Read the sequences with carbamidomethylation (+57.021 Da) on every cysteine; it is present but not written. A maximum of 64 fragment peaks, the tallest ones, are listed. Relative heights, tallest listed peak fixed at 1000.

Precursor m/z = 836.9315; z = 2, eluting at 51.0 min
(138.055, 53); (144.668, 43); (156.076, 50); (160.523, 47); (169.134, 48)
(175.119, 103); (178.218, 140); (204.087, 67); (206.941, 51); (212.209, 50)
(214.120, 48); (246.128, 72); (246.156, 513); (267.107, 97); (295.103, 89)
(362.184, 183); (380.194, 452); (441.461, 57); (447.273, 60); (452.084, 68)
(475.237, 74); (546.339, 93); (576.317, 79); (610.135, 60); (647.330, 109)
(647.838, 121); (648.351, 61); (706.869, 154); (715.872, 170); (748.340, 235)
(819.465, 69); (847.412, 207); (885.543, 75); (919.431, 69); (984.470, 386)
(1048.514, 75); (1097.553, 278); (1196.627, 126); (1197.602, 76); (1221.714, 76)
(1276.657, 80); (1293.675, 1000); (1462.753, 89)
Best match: LEHPVLHVSWNDAR - 0.99
Molecular formula: C75H113N23O21
Bonds covered: 9 of 13
From protein: Inactive C-alpha-formylglycine-generating enzyme 2 (SUMF2, Q8NBJ7)
Protein's organism: Homo sapiens
Measured neutral mass: 1671.848 Da
Residues the ladder does not order: L1-E2, S9-D12
Fragment matches: 1293.675 = y11 | 246.156 = y2 | 380.194 = b3 | 984.470 = y8 | 1097.553 = y9 | 748.340 = y6 | 847.412 = y7 | 362.184 = b3-H2O | 715.872 = y12²⁺ | 706.869 = y12-H2O²⁺ | 1196.627 = y10 | 647.838 = b11-H2O²⁺ | 175.119 = y1 | 267.107 = int. EH | 546.339 = int. PVLHV | 1276.657 = y11-NH3 | 576.317 = b5 | 447.273 = int. HPVL

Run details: The specimen is from Homo sapiens. Recorded for this sample: material: retinal pigment epithelium, organelle-enriched fraction; clinical group: no AMD (Minnesota Grading System stage 1). The peptides result from digestion with trypsin. Mass spectrometer: Orbitrap Fusion Lumos.